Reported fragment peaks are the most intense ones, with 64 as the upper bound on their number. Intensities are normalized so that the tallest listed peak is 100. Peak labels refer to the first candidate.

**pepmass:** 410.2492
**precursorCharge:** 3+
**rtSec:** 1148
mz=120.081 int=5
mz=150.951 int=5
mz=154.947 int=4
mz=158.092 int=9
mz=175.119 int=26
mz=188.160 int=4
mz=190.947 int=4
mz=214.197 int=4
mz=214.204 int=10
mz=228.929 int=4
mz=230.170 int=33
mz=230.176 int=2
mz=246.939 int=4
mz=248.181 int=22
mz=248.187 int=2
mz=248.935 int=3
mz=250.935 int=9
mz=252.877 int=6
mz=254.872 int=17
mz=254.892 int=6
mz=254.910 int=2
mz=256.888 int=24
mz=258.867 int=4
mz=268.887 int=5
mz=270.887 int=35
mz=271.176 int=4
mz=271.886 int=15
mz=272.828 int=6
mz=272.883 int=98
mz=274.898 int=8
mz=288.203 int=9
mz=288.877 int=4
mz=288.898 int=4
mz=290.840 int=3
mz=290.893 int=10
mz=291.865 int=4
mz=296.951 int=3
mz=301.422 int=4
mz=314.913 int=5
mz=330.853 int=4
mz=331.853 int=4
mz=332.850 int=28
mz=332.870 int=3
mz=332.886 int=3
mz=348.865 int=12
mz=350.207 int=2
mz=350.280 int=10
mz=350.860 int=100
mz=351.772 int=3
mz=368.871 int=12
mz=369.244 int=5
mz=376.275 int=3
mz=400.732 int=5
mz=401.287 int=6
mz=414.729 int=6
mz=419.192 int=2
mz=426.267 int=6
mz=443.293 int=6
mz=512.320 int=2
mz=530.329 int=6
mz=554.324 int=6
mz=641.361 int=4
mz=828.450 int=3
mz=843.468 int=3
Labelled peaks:
y1	175.119
y2	288.203
y3	401.287
y4	530.329
y7	843.468
b2	443.293
b4²⁺	350.207
b5	828.450
b5²⁺	414.729
y1-NH3	158.092
y2-NH3	271.176
y4-H2O	512.320
y5-NH3	641.361
b2-NH3	426.267
b3-NH3	554.324
whole tag	230.170
ID: (tmt)-RGQQEILR (probable)
Calculated monoisotopic mass: 1227.7251 Da | Error: +0.6 ppm | Share of listed intensity explained: 20% | Backbone bonds with an ion: 6 of 7 | From protein: Fibrillin-2 (Fbn2, Q61555) | Order taken from the database: none

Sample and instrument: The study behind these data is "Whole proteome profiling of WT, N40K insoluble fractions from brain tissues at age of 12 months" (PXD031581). Species of origin: Mus musculus. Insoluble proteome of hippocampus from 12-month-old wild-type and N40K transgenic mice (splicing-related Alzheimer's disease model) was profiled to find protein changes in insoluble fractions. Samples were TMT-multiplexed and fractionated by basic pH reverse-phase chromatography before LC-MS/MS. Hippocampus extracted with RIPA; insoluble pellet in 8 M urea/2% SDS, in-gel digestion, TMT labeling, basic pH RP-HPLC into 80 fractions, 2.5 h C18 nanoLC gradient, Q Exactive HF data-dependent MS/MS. Sample conditions: run type: fraction series; material: hippocampus; time: 12 months of age; extract: RIPA-insoluble fraction (8 M urea, 2% SDS); tmt mix: wild type and N40K transgenic; fraction: 29. Digestion enzyme: trypsin. Acquisition: HCD on Q Exactive HF.